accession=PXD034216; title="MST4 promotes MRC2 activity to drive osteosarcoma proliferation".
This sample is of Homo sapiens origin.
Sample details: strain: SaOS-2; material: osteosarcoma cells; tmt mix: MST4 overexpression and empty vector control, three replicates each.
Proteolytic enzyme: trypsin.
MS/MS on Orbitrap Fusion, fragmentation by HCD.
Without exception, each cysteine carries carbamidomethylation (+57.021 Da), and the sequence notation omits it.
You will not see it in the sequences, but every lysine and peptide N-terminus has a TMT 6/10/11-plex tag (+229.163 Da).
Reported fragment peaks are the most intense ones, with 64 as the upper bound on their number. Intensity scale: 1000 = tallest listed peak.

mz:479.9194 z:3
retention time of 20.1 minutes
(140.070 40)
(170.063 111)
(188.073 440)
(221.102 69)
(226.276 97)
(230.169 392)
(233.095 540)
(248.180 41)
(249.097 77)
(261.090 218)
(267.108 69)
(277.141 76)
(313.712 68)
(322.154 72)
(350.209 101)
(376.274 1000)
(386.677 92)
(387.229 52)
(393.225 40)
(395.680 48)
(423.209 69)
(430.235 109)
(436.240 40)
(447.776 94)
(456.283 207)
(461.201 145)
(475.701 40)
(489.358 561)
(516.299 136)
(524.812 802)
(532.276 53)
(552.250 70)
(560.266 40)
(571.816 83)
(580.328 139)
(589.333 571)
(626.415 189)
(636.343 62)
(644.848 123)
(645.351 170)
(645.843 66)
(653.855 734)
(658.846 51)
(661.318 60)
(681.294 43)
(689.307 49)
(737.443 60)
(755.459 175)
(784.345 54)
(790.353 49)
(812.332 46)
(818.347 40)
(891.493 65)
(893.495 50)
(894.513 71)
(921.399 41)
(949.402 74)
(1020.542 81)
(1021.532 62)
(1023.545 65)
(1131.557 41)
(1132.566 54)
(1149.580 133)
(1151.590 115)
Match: M[Oxidation]CQM[Oxidation]HLK
Certainty: 0.95
Next best: -
Formula: C54[13C]8H106N14[15N]2O16S3
Calculated monoisotopic mass: 1436.7344 Da
Protein match: Isoform E47 of Transcription factor E2-alpha (TCF3, P15923-2)
Protein positions: 572-578
Protein's organism: Homo sapiens
Residues the ladder does not order: M1-Q3
Peak assignments:
* 376.27 = y1
* 489.36 = y2
* 626.42 = y3
* 313.71 = y3^2
* 387.23 = y4^2
* 812.33 = b4
* 230.17 = cleaved tag